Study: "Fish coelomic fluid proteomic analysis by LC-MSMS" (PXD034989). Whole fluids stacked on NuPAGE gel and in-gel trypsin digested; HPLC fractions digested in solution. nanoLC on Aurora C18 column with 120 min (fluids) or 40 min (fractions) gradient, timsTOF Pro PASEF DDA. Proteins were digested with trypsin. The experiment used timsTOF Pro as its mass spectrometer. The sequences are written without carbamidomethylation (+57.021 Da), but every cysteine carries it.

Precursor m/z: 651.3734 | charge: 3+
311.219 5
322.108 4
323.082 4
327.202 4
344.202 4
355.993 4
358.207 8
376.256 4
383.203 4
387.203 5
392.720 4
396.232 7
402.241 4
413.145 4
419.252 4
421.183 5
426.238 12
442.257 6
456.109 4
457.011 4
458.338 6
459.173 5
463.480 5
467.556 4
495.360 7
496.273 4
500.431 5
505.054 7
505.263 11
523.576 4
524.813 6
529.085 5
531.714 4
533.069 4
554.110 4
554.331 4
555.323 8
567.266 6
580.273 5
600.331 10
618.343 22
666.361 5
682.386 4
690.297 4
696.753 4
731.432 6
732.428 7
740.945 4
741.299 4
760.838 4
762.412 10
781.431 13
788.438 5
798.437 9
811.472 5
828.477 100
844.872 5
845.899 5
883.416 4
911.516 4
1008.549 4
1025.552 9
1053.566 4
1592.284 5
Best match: ELTQKPTINVPLLTAGEK - 0.99
Modifications: none; Calculated monoisotopic mass: 1951.0990 Da; Share of listed intensity explained: 44%; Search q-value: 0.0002; Precursor neutral mass: 1951.098 Da
Interpreted peaks:
int(KPT): 327.202
int(TQK): 358.207
y5+: 505.263
b5+: 600.331
y6+: 618.343
y7+: 731.432
y14-NH3++: 732.428
y14++: 740.945
b7+: 798.437
y8-NH3+: 811.472
y8+: 828.477
b8+: 911.516
b9-NH3+: 1008.549
b9+: 1025.552